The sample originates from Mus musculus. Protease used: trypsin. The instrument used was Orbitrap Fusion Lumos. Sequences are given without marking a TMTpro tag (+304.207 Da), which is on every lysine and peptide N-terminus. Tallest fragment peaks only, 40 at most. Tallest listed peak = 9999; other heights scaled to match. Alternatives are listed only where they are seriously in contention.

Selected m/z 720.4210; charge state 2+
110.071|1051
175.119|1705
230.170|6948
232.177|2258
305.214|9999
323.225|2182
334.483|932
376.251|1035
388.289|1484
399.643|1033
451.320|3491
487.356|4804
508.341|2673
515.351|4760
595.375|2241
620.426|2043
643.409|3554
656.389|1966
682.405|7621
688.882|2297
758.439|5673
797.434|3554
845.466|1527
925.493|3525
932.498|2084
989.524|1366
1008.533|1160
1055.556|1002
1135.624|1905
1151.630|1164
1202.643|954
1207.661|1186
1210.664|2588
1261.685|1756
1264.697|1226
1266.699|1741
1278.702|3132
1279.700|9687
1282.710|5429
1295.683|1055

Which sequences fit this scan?
PIQDSSGK
Match confidence: near certain, 99%

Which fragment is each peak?
- intact tag, 305.214
- y1, 451.320
- a2, 487.356
- y2, 508.341
- b2, 515.351
- y3, 595.375
- b3, 643.409
- y4, 682.405
- b4, 758.439
- y5, 797.434
- b5, 845.466
- y6, 925.493
- b6, 932.498
- b7, 989.524